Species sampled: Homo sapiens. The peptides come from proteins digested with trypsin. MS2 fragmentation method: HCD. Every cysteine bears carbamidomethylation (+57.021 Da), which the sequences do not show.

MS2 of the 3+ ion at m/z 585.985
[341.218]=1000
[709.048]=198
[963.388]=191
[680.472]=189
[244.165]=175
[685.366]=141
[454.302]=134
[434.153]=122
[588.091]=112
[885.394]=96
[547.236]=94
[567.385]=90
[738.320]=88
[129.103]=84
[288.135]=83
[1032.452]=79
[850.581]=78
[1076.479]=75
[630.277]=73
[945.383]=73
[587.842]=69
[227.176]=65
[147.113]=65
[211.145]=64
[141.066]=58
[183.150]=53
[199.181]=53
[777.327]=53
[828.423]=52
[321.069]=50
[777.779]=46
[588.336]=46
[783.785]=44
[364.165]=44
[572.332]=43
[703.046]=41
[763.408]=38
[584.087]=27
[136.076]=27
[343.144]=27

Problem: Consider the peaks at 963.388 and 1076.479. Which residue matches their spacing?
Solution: The gap comes to 113.091. The residue that fits is leucine or isoleucine (L/I), residue mass 113.084.

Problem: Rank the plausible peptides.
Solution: {"CCILTEEGLLLIPPK": 0.99}

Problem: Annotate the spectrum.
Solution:
147.113,y1
244.165,y2
341.218,y3
454.302,y4
567.385,y5
680.472,y6
850.581,y8
321.069,b2
434.153,b3
547.236,b4
777.327,b6
963.388,b8
1076.479,b9
129.103,y1-H2O
630.277,b5-H2O
945.383,b8-H2O
183.150,int. IP-CO
199.181,int. IL-CO
211.145,int. IP
227.176,int. IL

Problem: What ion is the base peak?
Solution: The identity of the m/z 341.218 peak is y3: the last 3 residues (PPK), charge 1+.

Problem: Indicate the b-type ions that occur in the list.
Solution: b2, b3, b4, b6, b8 and b9.

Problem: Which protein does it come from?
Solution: Pleckstrin homology-like domain family A member 1 (PHLDA1, Q8WV24), residues 171 to 185.

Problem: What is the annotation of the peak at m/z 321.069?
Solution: You are looking at b2 at m/z 321.069, which corresponds to the first 2 residues (CC), charge 1+.